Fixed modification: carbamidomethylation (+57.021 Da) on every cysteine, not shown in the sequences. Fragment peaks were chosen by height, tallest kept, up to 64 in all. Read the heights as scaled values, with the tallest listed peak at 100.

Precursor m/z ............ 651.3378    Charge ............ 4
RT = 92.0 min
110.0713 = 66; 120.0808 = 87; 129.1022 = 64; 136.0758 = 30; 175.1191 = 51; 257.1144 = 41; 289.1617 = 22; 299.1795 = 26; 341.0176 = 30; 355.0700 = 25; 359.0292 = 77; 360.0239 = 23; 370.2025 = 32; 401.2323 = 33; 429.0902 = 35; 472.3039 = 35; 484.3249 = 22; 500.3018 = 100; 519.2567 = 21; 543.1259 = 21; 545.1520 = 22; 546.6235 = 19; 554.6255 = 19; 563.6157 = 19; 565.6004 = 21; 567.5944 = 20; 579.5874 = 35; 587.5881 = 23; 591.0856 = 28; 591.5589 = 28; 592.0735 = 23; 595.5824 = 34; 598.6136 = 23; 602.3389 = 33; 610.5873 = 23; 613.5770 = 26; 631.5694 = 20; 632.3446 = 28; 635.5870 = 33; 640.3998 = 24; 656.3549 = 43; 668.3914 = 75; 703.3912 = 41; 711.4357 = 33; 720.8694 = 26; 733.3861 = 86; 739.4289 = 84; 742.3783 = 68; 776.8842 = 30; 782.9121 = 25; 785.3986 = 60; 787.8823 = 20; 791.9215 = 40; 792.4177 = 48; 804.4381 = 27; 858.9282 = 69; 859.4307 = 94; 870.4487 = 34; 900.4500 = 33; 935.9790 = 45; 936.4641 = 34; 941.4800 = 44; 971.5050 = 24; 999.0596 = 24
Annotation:
* 175.1191 = y1 +R
* 602.3389 = y5
* 703.3912 = y6 +T
* 804.4381 = y7 +T
* 656.3549 = y11^2
* 720.8694 = y12^2 +E
* 785.3986 = y13^2 +E
* 858.9282 = y14^2 +F
* 401.2323 = b3 +RPF
* 500.3018 = b4 +V
* 299.1795 = b5^2 +P
* 668.3914 = b6 +A
* 739.4289 = b7 +A
* 776.8842 = y13-NH3^2
* 472.3039 = a4
* 640.3998 = a6
* 711.4357 = a7
* 110.0713 = Imm-H
* 120.0808 = Imm-F
* 859.4307 = y14^2 13C
Best match: RPFVPAAM(ox)FEEHRDVTTGIAWR
Reliability: probable
Modifications: oxidation on M8
Elemental formula: C117H176N34O32S
Monoisotopic mass: 2601.2911 Da
Mass error: +11.9 ppm
Protein: GATOR2 complex protein WDR24 (WDR24, Q96S15)
Residues: 285-306
Measured neutral mass: 2601.322 Da

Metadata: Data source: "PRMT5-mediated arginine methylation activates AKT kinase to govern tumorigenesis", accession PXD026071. Sampled organism(s): Homo sapiens. The study asks whether arginine methylation directly regulates AKT kinase activity and identifies PRMT5-mediated symmetric dimethylation of AKT1 at R391. For mass spectrometry, HA-AKT1 was expressed in HEK293T cells, immunoprecipitated, gel-purified and digested to map the methylation site. Conditions of this sample: strain: HEK293T; material: cells; genotype: HA-AKT1 overexpression; time: 48 h post transfection; extract: HA immunoprecipitation, AKT1 gel band. The proteins underwent trypsin digestion. Peptides were fragmented with HCD and the spectra were recorded on Orbitrap Fusion Lumos.